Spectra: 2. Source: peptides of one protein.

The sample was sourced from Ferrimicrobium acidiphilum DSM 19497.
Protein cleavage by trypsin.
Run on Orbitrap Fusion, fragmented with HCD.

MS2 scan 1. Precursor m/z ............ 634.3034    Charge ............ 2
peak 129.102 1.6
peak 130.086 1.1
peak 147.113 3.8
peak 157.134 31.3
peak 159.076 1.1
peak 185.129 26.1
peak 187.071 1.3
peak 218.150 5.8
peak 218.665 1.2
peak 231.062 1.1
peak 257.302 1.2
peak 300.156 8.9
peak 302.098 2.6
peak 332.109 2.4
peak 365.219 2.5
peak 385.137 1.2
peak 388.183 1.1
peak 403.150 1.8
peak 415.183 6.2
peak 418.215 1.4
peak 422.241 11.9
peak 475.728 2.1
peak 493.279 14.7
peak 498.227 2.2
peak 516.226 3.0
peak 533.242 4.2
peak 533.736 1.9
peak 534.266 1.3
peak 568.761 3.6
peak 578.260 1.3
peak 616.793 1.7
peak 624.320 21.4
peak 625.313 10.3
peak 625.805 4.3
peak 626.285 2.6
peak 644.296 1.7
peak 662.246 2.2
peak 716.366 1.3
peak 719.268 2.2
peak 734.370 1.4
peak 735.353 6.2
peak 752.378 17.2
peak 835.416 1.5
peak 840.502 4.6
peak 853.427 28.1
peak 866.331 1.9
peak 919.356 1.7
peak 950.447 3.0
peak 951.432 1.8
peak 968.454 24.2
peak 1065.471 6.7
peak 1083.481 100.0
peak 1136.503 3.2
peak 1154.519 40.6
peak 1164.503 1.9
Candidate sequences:
- LADDTQMAGFAK (99%)
Fragment ions: 1083.481 -> y10; 1154.519 -> y11; 157.134 -> a2; 853.427 -> y8; 185.129 -> b2; 968.454 -> y9; 624.320 -> y6; 752.378 -> y7; 493.279 -> y5; 422.241 -> y4; 300.156 -> b3; 1065.471 -> y10-H2O; 415.183 -> b4; 735.353 -> y7-NH3; 218.150 -> y2; 533.242 -> y10-H2O++; 147.113 -> y1; 568.761 -> y11-H2O++; 1136.503 -> y11-H2O; 516.226 -> b5; 950.447 -> y9-H2O; 626.285 -> b6-H2O; 302.098 -> internal-ADD; 365.219 -> y3; 332.109 -> internal-DDT; 475.728 -> y9-H2O++; 403.150 -> internal-ADDT; 951.432 -> y9-NH3; 644.296 -> b6; 129.102 -> y1-H2O; 835.416 -> y8-H2O; 418.215 -> y8-H2O++; 187.071 -> internal-AD; 231.062 -> internal-DD; 159.076 -> internal-AD-CO; 130.086 -> y1-NH3

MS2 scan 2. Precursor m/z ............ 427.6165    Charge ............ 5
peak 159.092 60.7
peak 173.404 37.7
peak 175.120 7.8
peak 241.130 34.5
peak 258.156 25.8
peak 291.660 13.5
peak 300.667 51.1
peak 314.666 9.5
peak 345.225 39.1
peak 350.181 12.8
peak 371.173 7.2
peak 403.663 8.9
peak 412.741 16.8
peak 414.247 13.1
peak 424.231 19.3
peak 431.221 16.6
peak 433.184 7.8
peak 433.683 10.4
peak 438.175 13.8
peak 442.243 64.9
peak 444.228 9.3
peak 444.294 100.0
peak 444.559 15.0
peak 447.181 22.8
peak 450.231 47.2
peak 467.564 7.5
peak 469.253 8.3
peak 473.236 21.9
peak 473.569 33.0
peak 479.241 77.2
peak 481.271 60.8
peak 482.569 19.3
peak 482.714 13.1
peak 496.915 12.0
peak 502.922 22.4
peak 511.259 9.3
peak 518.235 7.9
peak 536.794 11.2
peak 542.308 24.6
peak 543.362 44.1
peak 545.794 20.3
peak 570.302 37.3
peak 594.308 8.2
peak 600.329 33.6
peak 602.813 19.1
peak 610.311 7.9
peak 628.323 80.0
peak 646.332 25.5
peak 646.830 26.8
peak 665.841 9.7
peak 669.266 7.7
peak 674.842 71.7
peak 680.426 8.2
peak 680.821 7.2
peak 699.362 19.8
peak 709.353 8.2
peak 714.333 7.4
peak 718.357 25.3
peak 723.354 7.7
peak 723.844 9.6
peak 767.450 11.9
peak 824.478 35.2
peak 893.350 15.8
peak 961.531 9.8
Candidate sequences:
- TRPSWASGSNEHGSHVVGLR (99%)
Fragment ions: 444.294 -> y4; 628.323 -> b5; 479.241 -> y14+++; 674.842 -> y13++; 442.243 -> b4; 481.271 -> y9++; 159.092 -> immonium W; 450.231 -> y13+++; 543.362 -> y5; 345.225 -> y3; 824.478 -> y8; 241.130 -> b2-NH3; 600.329 -> a5; 646.830 -> y12++ M+1; 258.156 -> b2; 646.332 -> y12++; 718.357 -> y14++; 502.922 -> y15+++; 545.794 -> y10++; 699.362 -> b6; 424.231 -> b4-H2O; 602.813 -> y11++; 412.741 -> y8++; 431.221 -> y12+++; 438.175 -> internal-NEHG; 414.247 -> a4; 350.181 -> b6++; 767.450 -> y7; 536.794 -> y10-H2O++; 961.531 -> y9; 665.841 -> y13-H2O++; 314.666 -> b5++; 709.353 -> y14-H2O++; 594.308 -> y11-NH3++; 680.426 -> y6; 610.311 -> b5-H2O; 175.120 -> y1; 371.173 -> internal-PSW

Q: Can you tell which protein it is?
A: Proline--tRNA ligase (proS, A0A0D8FWE4).

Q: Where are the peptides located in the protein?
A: LADDTQMAGFAK (313-324), TRPSWASGSNEHGSHVVGLR (346-365).

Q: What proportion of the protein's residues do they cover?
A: Covered: 32 of 572 residues = 6%.